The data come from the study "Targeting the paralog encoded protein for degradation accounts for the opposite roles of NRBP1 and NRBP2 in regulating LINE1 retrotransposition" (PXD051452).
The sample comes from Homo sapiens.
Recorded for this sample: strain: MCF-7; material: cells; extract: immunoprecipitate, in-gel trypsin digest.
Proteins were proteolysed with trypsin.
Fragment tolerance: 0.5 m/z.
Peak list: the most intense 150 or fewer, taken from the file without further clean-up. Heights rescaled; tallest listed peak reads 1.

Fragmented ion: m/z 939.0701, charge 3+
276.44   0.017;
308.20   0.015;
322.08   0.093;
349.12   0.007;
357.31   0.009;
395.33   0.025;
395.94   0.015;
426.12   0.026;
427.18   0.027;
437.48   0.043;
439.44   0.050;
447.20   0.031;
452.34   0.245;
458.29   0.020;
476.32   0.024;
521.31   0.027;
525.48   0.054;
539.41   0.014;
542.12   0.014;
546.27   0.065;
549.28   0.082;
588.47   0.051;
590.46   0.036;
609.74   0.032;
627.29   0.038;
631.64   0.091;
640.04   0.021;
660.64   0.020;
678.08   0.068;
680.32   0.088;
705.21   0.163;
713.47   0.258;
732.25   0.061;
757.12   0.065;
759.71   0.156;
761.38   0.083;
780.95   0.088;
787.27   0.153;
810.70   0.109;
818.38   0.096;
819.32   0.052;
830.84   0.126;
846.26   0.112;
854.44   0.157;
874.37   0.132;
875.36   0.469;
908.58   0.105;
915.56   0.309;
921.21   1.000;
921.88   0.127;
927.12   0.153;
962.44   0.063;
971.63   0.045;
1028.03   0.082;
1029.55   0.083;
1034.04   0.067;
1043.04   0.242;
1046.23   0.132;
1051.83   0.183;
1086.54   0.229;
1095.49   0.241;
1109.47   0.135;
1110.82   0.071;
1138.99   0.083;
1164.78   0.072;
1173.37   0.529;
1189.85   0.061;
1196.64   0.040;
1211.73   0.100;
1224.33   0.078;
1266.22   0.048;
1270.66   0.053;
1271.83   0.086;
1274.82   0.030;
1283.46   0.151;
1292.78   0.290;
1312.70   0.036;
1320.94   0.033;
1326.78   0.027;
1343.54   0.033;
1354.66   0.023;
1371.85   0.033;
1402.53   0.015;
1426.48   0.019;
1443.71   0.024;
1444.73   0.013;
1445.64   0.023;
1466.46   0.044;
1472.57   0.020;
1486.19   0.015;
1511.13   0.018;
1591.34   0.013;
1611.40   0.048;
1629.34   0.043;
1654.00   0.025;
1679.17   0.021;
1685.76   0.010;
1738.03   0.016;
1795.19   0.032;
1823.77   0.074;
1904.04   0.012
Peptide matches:
  (+26)-RGSFDATGSGFSM(ox)TFSSSSYSSSGYGR, probability 75%
  anything else, probability 25%
Observed mass: 2814.188 Da
Fragment annotation:
m/z 395.33: y3
m/z 452.34: y4
m/z 713.47: y7
m/z 1371.85: y13
m/z 810.70: y15++
m/z 1028.03: y20++
m/z 761.38: b7
m/z 818.38: b8
m/z 962.44: b10
m/z 1109.47: b11
m/z 1196.64: b12
m/z 1343.54: b13
m/z 927.12: b18++
m/z 1051.83: b20++
m/z 1095.49: b21++
m/z 1138.99: b22++
m/z 1292.78: b25++
m/z 521.31: y5-H2O
m/z 1354.66: y13-NH3
m/z 874.37: b17-H2O++
m/z 1043.04: b20-H2O++
m/z 1086.54: b21-H2O++
m/z 1173.37: b23-H2O++
m/z 819.32: b8 isotope